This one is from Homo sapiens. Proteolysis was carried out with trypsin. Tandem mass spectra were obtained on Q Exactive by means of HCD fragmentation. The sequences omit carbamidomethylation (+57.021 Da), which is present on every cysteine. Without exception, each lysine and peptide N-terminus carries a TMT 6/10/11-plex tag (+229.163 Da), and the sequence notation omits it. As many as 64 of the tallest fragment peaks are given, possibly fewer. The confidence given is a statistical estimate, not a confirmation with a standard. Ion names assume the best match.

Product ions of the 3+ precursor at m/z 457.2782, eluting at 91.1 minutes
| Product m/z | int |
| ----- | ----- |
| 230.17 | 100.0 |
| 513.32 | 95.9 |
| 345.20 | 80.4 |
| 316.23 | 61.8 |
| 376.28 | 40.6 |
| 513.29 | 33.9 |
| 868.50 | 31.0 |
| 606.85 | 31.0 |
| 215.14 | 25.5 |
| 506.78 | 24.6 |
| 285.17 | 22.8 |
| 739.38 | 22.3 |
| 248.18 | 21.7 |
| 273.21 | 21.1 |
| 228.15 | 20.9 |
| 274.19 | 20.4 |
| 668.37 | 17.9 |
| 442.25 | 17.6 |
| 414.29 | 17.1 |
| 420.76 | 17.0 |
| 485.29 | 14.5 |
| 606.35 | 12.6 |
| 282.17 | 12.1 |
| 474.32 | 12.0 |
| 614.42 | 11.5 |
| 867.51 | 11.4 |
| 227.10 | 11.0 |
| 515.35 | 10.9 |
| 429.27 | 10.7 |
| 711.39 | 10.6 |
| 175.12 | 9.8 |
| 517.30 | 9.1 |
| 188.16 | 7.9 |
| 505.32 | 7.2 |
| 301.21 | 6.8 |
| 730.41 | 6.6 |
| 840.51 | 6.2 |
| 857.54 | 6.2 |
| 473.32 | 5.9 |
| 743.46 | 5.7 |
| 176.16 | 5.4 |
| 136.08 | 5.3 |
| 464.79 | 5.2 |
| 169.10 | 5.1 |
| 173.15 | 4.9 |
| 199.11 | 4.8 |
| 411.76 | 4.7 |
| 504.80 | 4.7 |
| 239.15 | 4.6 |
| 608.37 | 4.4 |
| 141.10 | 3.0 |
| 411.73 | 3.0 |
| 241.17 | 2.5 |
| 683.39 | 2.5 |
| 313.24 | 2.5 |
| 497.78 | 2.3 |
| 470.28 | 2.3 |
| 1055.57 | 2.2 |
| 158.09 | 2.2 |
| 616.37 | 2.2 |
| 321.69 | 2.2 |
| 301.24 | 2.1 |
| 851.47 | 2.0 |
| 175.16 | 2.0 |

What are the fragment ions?
376.28 [y1 +K], 316.23 [y3²⁺ +VR], 857.54 [y5 +PE], 429.27 [y5²⁺], 464.79 [y6²⁺ +A], 513.32 [y7²⁺ +P], 345.20 [b1 +D], 442.25 [b2 +P], 513.29 [b3 +A], 739.38 [b5 +PE], 497.78 [b7²⁺ +VR], 515.35 [y2-NH3], 614.42 [y3-NH3], 743.46 [y4-NH3], 840.51 [y5-NH3], 420.76 [y5-NH3²⁺], 504.80 [y7-NH3²⁺], 485.29 [a3], 711.39 [a5], 141.10 [PA-CO internal], 169.10 [PA internal], 199.11 [PE-CO internal], 227.10 [PE internal], 230.17 [whole tag]

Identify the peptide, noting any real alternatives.
DPAPEVRK
Confidence: 98%

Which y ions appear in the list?
y1, y3, y5, y6 and y7.

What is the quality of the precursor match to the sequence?
The calculated m/z is 457.2783, so the error is -0.2 ppm.

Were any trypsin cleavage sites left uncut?
1 left uncut: after R7.